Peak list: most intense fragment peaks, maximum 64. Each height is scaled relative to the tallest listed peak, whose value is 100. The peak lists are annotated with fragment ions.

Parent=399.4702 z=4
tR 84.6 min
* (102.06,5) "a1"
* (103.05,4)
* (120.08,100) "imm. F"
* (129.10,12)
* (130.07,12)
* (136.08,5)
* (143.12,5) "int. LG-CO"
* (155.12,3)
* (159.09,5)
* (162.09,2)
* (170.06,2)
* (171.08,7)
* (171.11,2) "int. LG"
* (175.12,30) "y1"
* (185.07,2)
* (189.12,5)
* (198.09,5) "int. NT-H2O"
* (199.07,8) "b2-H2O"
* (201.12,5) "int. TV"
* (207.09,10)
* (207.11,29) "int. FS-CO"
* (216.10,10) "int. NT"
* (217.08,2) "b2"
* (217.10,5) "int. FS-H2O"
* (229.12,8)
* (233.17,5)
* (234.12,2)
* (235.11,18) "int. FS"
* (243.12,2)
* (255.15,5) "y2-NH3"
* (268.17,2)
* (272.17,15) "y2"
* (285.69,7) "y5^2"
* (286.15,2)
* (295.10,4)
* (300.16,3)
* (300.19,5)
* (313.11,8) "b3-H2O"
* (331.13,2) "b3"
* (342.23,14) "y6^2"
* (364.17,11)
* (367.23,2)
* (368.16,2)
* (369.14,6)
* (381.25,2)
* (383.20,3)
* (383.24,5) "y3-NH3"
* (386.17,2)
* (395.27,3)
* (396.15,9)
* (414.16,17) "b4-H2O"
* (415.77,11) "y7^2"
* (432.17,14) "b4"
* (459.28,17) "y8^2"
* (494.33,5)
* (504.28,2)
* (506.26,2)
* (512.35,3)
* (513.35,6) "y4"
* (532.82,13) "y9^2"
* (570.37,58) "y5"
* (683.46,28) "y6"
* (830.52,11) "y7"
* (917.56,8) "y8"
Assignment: ESNTVFSFLGLKPR
Confidence in the match: near certain, 99%
Runners-up: none in contention
Modifications: none; Molecular formula: C73H115N19O21; Monoisotopic mass: 1593.8515 Da; Intensity explained: 75%; Backbone bonds with an ion: 11 of 13

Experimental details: Sample source (organism): Homo sapiens. Digestion: trypsin. Ions fragmented via HCD.